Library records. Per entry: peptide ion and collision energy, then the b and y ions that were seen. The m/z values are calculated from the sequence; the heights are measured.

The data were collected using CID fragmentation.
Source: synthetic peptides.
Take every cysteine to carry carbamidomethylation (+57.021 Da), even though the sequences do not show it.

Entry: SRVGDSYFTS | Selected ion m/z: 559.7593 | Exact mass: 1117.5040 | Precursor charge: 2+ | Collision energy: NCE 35
| Peak m/z | Relative intensity | annotation |
| ----- | ----- | ----- |
| 207.098 | 106 | y2 |
| 244.140 | 35 | b2 |
| 258.132 | 5 | b5^2+ |
| 343.209 | 16 | b3 |
| 354.166 | 94 | y3 |
| 383.180 | 21 | b7^2+ |
| 400.230 | 15 | b4 |
| 456.714 | 46 | b8^2+ |
| 507.238 | 999 | b9^2+ |
| 515.257 | 117 | b5 |
| 516.243 | 47 | y9^2+ |
| 517.229 | 41 | y4 |
| 602.289 | 39 | b6 |
| 604.261 | 38 | y5 |
| 719.288 | 9 | y6 |
| 765.353 | 321 | b7 |
| 776.310 | 16 | y7 |
| 875.378 | 51 | y8 |
| 912.421 | 425 | b8 |
| 1013.469 | 45 | b9 |

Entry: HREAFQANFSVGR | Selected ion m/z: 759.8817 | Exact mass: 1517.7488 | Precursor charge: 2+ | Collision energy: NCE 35
| Peak m/z | Relative intensity | annotation |
| ----- | ----- | ----- |
| 232.140 | 6 | y2 |
| 294.167 | 66 | b2 |
| 331.209 | 18 | y3 |
| 340.180 | 14 | y6^2+ |
| 385.191 | 35 | b6^2+ |
| 418.241 | 57 | y4 |
| 420.709 | 16 | b7^2+ |
| 423.210 | 36 | b3 |
| 477.731 | 44 | b8^2+ |
| 494.247 | 21 | b4 |
| 513.262 | 30 | y9^2+ |
| 548.780 | 1 | y10^2+ |
| 551.265 | 40 | b9^2+ |
| 565.309 | 60 | y5 |
| 594.781 | 87 | b10^2+ |
| 613.302 | 98 | y11^2+ |
| 641.315 | 57 | b5 |
| 644.315 | 86 | b11^2+ |
| 672.826 | 36 | b12^2+ |
| 679.352 | 40 | y6 |
| 691.352 | 138 | y12^2+ |
| 750.389 | 999 | y7 |
| 769.374 | 21 | b6 |
| 840.411 | 34 | b7 |
| 878.448 | 45 | y8 |
| 954.454 | 61 | b8 |
| 1025.516 | 73 | y9 |
| 1096.553 | 133 | y10 |
| 1101.522 | 42 | b9 |
| 1188.554 | 20 | b10 |
| 1225.596 | 191 | y11 |
| 1287.623 | 29 | b11 |
| 1344.644 | 84 | b12 |

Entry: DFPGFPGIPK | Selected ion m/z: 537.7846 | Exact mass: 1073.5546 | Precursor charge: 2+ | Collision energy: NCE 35
| Peak m/z | Relative intensity | annotation |
| ----- | ----- | ----- |
| 244.166 | 53 | y2 |
| 256.166 | 1 | y5^2+ |
| 263.103 | 42 | b2 |
| 329.700 | 1 | y6^2+ |
| 357.250 | 1 | y3 |
| 360.155 | 8 | b3 |
| 406.737 | 999 | y8^2+ |
| 414.271 | 1 | y4 |
| 417.177 | 4 | b4 |
| 480.271 | 7 | y9^2+ |
| 511.324 | 35 | y5 |
| 564.245 | 25 | b5 |
| 658.392 | 6 | y6 |
| 661.298 | 1 | b6 |
| 715.414 | 20 | y7 |
| 718.320 | 1 | b7 |
| 812.466 | 146 | y8 |
| 831.404 | 83 | b8 |
| 928.456 | 1 | b9 |

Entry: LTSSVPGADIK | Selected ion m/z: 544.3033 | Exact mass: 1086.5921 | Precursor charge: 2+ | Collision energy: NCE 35
| Peak m/z | Relative intensity | annotation |
| ----- | ----- | ----- |
| 252.145 | 1 | y5^2+ |
| 260.197 | 2 | y2 |
| 300.671 | 14 | y6^2+ |
| 302.171 | 4 | b3 |
| 393.721 | 1 | y8^2+ |
| 446.261 | 4 | y4 |
| 503.282 | 18 | y5 |
| 585.324 | 6 | b6 |
| 600.335 | 999 | y6 |
| 642.346 | 2 | b7 |
| 699.404 | 76 | y7 |
| 713.383 | 11 | b8 |
| 786.436 | 76 | y8 |
| 828.410 | 56 | b9 |
| 873.468 | 516 | y9 |
| 941.494 | 12 | b10 |
| 974.515 | 27 | y10 |

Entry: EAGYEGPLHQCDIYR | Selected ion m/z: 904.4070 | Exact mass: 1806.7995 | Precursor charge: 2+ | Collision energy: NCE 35
| Peak m/z | Relative intensity | annotation |
| ----- | ----- | ----- |
| 258.108 | 2 | b3 |
| 338.182 | 83 | y2 |
| 421.172 | 35 | b4 |
| 451.266 | 548 | y3 |
| 496.224 | 120 | y7^2+ |
| 550.214 | 42 | b5 |
| 552.766 | 32 | y8^2+ |
| 566.293 | 111 | y4 |
| 601.293 | 148 | y9^2+ |
| 607.236 | 29 | b6 |
| 629.803 | 827 | y10^2+ |
| 679.278 | 9 | b12^2+ |
| 694.325 | 226 | y11^2+ |
| 704.289 | 35 | b7 |
| 726.324 | 396 | y5 |
| 775.856 | 266 | y12^2+ |
| 804.367 | 735 | y13^2+ |
| 817.351 | 88 | b14^2+ |
| 817.373 | 88 | b8 |
| 839.886 | 464 | y14^2+ |
| 854.383 | 805 | y6 |
| 954.432 | 368 | b9 |
| 991.441 | 830 | y7 |
| 1082.490 | 183 | b10 |
| 1104.526 | 102 | y8 |
| 1201.578 | 471 | y9 |
| 1242.521 | 56 | b11 |
| 1258.600 | 999 | y10 |
| 1357.548 | 294 | b12 |
| 1387.642 | 203 | y11 |
| 1470.632 | 68 | b13 |
| 1550.706 | 6 | y12 |
| 1607.727 | 13 | y13 |
| 1633.695 | 73 | b14 |
| 1678.764 | 1 | y14 |

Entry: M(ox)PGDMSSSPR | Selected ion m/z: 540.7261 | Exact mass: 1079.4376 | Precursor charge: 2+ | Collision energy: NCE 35
| Peak m/z | Relative intensity | annotation |
| ----- | ----- | ----- |
| 175.119 | 76 | y1 |
| 245.095 | 254 | b2 |
| 267.138 | 8 | y5^2+ |
| 272.172 | 288 | y2 |
| 302.117 | 52 | b3 |
| 332.658 | 57 | y6^2+ |
| 359.204 | 353 | y3 |
| 390.171 | 16 | y7^2+ |
| 417.144 | 525 | b4 |
| 446.236 | 532 | y4 |
| 467.208 | 273 | y9^2+ |
| 533.268 | 918 | y5 |
| 548.184 | 54 | b5 |
| 635.216 | 55 | b6 |
| 664.308 | 608 | y6 |
| 722.248 | 72 | b7 |
| 779.335 | 273 | y7 |
| 809.280 | 72 | b8 |
| 836.357 | 999 | y8 |
| 906.333 | 64 | b9 |
| 933.409 | 258 | y9 |

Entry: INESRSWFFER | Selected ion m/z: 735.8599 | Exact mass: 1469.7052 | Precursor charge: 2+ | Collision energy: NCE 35
| Peak m/z | Relative intensity | annotation |
| ----- | ----- | ----- |
| 228.134 | 6 | b2 |
| 304.162 | 36 | y2 |
| 344.175 | 7 | b6^2+ |
| 357.177 | 14 | b3 |
| 392.692 | 1 | y5^2+ |
| 436.208 | 7 | y6^2+ |
| 437.214 | 4 | b7^2+ |
| 444.209 | 6 | b4 |
| 451.230 | 54 | y3 |
| 514.259 | 21 | y7^2+ |
| 557.775 | 999 | y8^2+ |
| 584.283 | 11 | b9^2+ |
| 598.298 | 129 | y4 |
| 600.310 | 98 | b5 |
| 622.296 | 87 | y9^2+ |
| 679.318 | 80 | y10^2+ |
| 687.342 | 49 | b6 |
| 784.378 | 128 | y5 |
| 871.410 | 302 | y6 |
| 873.421 | 56 | b7 |
| 1020.490 | 170 | b8 |
| 1114.543 | 4 | y8 |
| 1167.558 | 141 | b9 |
| 1243.585 | 5 | y9 |
| 1296.601 | 403 | b10 |

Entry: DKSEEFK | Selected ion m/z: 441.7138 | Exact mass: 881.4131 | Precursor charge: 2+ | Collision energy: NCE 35
| Peak m/z | Relative intensity | annotation |
| ----- | ----- | ----- |
| 147.113 | 77 | y1 |
| 244.129 | 115 | b2 |
| 294.181 | 889 | y2 |
| 295.127 | 98 | b5^2+ |
| 320.153 | 78 | y5^2+ |
| 331.161 | 37 | b3 |
| 384.200 | 668 | y6^2+ |
| 423.224 | 448 | y3 |
| 552.266 | 102 | y4 |
| 589.246 | 443 | b5 |
| 639.298 | 999 | y5 |
| 736.315 | 119 | b6 |

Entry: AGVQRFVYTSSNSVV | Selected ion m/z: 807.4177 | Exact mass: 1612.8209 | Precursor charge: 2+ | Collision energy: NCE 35
| Peak m/z | Relative intensity | annotation |
| ----- | ----- | ----- |
| 228.134 | 1 | b3 |
| 304.187 | 5 | y3 |
| 356.193 | 12 | b4 |
| 418.230 | 15 | y4 |
| 461.251 | 5 | b8^2+ |
| 505.262 | 22 | y5 |
| 512.294 | 76 | b5 |
| 555.291 | 5 | b10^2+ |
| 592.294 | 58 | y6 |
| 598.807 | 29 | b11^2+ |
| 655.828 | 149 | b12^2+ |
| 659.362 | 97 | b6 |
| 693.341 | 490 | y7 |
| 699.344 | 363 | b13^2+ |
| 743.388 | 48 | y13^2+ |
| 748.878 | 909 | b14^2+ |
| 758.431 | 999 | b7 |
| 856.405 | 620 | y8 |
| 921.494 | 730 | b8 |
| 955.473 | 51 | y9 |
| 1022.542 | 271 | b9 |
| 1102.542 | 42 | y10 |
| 1109.574 | 100 | b10 |
| 1196.606 | 150 | b11 |
| 1258.643 | 30 | y11 |
| 1310.649 | 58 | b12 |
| 1386.701 | 5 | y12 |
| 1397.681 | 28 | b13 |
| 1496.749 | 1 | b14 |

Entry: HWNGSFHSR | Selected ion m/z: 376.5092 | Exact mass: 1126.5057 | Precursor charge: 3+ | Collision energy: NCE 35
| Peak m/z | Relative intensity | annotation |
| ----- | ----- | ----- |
| 175.119 | 392 | y1 |
| 200.109 | 421 | y3^2+ |
| 248.109 | 54 | b4^2+ |
| 262.151 | 609 | y2 |
| 273.643 | 264 | y4^2+ |
| 291.625 | 94 | b5^2+ |
| 317.159 | 74 | y5^2+ |
| 324.146 | 404 | b2 |
| 365.159 | 999 | b6^2+ |
| 399.210 | 794 | y3 |
| 402.691 | 884 | y7^2+ |
| 433.688 | 221 | b7^2+ |
| 438.188 | 373 | b3 |
| 477.204 | 424 | b8^2+ |
| 495.210 | 616 | b4 |
| 495.731 | 558 | y8^2+ |
| 546.278 | 336 | y4 |
| 582.242 | 276 | b5 |
| 633.310 | 38 | y5 |
| 690.332 | 122 | y6 |
| 729.310 | 124 | b6 |
| 804.375 | 71 | y7 |
| 866.369 | 3 | b7 |

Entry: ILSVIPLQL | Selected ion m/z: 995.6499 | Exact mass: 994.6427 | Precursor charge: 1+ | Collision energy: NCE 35
| Peak m/z | Relative intensity | annotation |
| ----- | ----- | ----- |
| 314.207 | 1 | b3 |
| 373.245 | 10 | y3 |
| 413.276 | 37 | b4 |
| 470.297 | 999 | y4 |
| 526.360 | 65 | b5 |
| 583.381 | 167 | y5 |
| 623.413 | 35 | b6 |
| 682.450 | 21 | y6 |
| 736.497 | 67 | b7 |
| 769.482 | 42 | y7 |
| 864.555 | 369 | b8 |
| 882.566 | 49 | y8 |

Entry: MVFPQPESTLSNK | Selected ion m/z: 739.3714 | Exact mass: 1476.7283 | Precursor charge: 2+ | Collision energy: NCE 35
| Peak m/z | Relative intensity | annotation |
| ----- | ----- | ----- |
| 231.116 | 48 | b2 |
| 261.156 | 5 | y2 |
| 325.179 | 1 | y6^2+ |
| 348.188 | 18 | y3 |
| 378.185 | 123 | b3 |
| 438.227 | 3 | y8^2+ |
| 461.272 | 11 | y4 |
| 475.237 | 5 | b4 |
| 502.256 | 6 | y9^2+ |
| 550.783 | 595 | y10^2+ |
| 562.320 | 7 | y5 |
| 603.296 | 67 | b5 |
| 624.317 | 999 | y11^2+ |
| 649.352 | 26 | y6 |
| 673.851 | 10 | y12^2+ |
| 700.349 | 4 | b6 |
| 778.394 | 3 | y7 |
| 829.391 | 19 | b7 |
| 875.447 | 291 | y8 |
| 916.423 | 10 | b8 |
| 1003.505 | 17 | y9 |
| 1017.471 | 7 | b9 |
| 1100.558 | 694 | y10 |
| 1130.555 | 23 | b10 |
| 1217.587 | 12 | b11 |
| 1247.627 | 82 | y11 |
| 1331.630 | 8 | b12 |
| 1346.695 | 3 | y12 |

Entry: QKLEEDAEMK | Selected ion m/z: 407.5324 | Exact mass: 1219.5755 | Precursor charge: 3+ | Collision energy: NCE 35
| Peak m/z | Relative intensity | annotation |
| ----- | ----- | ----- |
| 129.084 | 90 | b2^2+ |
| 147.113 | 95 | y1 |
| 204.102 | 14 | y3^2+ |
| 239.620 | 95 | y4^2+ |
| 250.147 | 142 | b4^2+ |
| 257.161 | 6 | b2 |
| 278.153 | 999 | y2 |
| 297.134 | 225 | y5^2+ |
| 314.669 | 78 | b5^2+ |
| 361.655 | 42 | y6^2+ |
| 370.245 | 6 | b3 |
| 372.182 | 97 | b6^2+ |
| 407.196 | 1 | y3 |
| 426.176 | 9 | y7^2+ |
| 472.222 | 224 | b8^2+ |
| 478.233 | 311 | y4 |
| 499.287 | 21 | b4 |
| 546.766 | 120 | y9^2+ |
| 593.260 | 410 | y5 |
| 628.330 | 26 | b5 |
| 722.303 | 70 | y6 |
| 743.357 | 10 | b6 |
| 814.394 | 15 | b7 |
| 851.345 | 8 | y7 |
| 943.437 | 7 | b8 |
| 964.429 | 13 | y8 |